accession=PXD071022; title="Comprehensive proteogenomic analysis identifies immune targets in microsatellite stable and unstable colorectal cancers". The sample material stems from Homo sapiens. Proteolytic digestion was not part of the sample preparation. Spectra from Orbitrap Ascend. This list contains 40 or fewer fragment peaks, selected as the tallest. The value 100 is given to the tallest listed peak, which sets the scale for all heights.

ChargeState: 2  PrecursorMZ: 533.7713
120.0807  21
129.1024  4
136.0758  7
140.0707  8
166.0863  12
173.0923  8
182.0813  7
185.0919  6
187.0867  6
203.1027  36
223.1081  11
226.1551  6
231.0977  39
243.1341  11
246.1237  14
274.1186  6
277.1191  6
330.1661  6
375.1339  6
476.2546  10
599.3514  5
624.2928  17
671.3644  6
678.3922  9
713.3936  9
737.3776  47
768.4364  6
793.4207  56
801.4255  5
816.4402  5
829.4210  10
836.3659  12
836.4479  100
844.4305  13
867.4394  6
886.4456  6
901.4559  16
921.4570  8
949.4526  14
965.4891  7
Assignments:
y1 +F: 166.0863
y2 +G: 223.1081
y5 +RNM: 624.2928
y6 +L: 737.3776
y7 +V: 836.4479
y8 +E: 965.4891
b2 +TE: 231.0977
b3 +V: 330.1661
b5 +LR: 599.3514
b6 +N: 713.3936
b7 +M: 844.4305
b8 +G: 901.4559
a2: 203.1027
a7: 816.4402
imm. F: 120.0807
Sequence: TEVLRNMGF
Estimated probability: 99%
Modified residues: none
Chemical formula: C46H75N13O14S
Precursor error: +0.3 ppm
Bonds covered: 8 of 8
From protein: Charged multivesicular body protein 4c (CHMP4C, Q96CF2)
Protein positions: 103-111
Observed mass: 1065.528 Da
Stretches of unproven order: none